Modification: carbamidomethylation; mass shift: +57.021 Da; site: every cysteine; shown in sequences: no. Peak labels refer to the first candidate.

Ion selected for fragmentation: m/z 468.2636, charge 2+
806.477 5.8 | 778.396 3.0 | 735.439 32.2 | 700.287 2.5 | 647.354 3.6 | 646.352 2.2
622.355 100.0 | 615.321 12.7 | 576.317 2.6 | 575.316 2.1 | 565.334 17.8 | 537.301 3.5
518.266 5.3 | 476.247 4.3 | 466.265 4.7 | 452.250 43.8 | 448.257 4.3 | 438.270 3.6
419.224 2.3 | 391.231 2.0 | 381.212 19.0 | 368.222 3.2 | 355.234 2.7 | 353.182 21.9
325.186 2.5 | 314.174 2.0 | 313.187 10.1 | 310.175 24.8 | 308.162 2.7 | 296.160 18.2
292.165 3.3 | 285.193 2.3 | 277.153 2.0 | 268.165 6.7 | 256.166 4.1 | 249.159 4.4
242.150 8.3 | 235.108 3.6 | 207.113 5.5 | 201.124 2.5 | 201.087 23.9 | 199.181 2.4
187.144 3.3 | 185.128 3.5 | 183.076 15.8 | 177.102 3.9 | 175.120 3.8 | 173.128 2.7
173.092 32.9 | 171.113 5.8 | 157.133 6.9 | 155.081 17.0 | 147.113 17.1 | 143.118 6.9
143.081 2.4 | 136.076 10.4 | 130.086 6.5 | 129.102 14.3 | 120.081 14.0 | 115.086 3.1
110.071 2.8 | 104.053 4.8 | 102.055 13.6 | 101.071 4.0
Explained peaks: 147.113 [y1 +K], 310.175 [y2 +Y], 381.212 [y3 +A], 452.250 [y4 +A], 565.334 [y5 +L], 622.355 [y6 +G], 735.439 [y7 +L], 368.222 [y7^2], 806.477 [y8 +A], 201.087 [b2 +EA], 314.174 [b3 +L], 129.102 [y1-H2O], 130.086 [y1-NH3], 292.165 [y2-H2O], 183.076 [b2-H2O], 296.160 [b3-H2O], 353.182 [b4-H2O], 466.265 [b5-H2O], 537.301 [b6-H2O], 102.055 [a1], 173.092 [a2], 115.086 [internal AA-CO], 143.081 [internal AA], 143.118 [internal LG-CO], 157.133 [internal AL-CO], 171.113 [internal LG], 185.128 [internal AL], 207.113 [internal AY-CO], 235.108 [internal AY], 242.150 [internal ALG], 256.166 [internal LAA], 313.187 [internal GLAA], 355.234 [internal ALGL], 136.076 [imm. Y]
Best match: EALGLAAYK
P(correct): 99%
Share of listed intensity explained: 79%; Bond coverage: 8 of 8; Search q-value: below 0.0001; Neutral mass: 934.513 Da; Order not fixed by the main ion series: none

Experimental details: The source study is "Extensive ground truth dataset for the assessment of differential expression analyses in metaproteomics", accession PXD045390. The digest was prepared with trypsin. Run on Orbitrap Exploris 480, fragmented with HCD.